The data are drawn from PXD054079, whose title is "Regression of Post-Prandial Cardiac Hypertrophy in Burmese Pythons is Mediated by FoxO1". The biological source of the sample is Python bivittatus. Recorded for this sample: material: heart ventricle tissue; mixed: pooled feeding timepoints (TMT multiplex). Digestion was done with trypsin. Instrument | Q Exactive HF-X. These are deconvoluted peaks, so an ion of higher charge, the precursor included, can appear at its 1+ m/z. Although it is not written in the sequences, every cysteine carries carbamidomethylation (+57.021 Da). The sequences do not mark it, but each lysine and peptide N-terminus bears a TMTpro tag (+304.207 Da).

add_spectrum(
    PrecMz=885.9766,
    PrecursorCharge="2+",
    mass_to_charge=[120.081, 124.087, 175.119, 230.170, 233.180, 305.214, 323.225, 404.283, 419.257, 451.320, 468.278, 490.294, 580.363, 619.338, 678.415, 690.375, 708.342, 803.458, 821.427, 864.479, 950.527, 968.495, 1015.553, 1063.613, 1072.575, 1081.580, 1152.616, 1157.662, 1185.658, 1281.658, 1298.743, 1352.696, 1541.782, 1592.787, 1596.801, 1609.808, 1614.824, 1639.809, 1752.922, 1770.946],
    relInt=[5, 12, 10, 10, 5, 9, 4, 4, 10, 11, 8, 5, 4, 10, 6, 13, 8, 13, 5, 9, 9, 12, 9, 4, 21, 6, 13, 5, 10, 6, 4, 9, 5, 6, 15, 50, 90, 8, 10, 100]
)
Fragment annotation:
- 1770.946: parent
- 1152.616: y11
- 690.375: b4
- 803.458: b5
- 968.495: y9
- 619.338: b3
- 419.257: b1
- 175.119: y1
- 950.527: b6
- 305.214: whole tag
- 1352.696: y13
- 708.342: y7
- 1281.658: y12
- 1081.580: y10
- 490.294: b2
- 821.427: y8
- 120.081: imm F
- 1063.613: b7
Best match: NAEAIFIGGGNTFR [99%]
Theoretical neutral mass: 1769.9385 Da
Mass error: +0.1 ppm
Matched intensity: 45%
Bonds covered: 8 of 13
From protein: dipeptidase E (LOC103058985, A0A9F2N640)
Order not fixed by the main ion series: G8-F13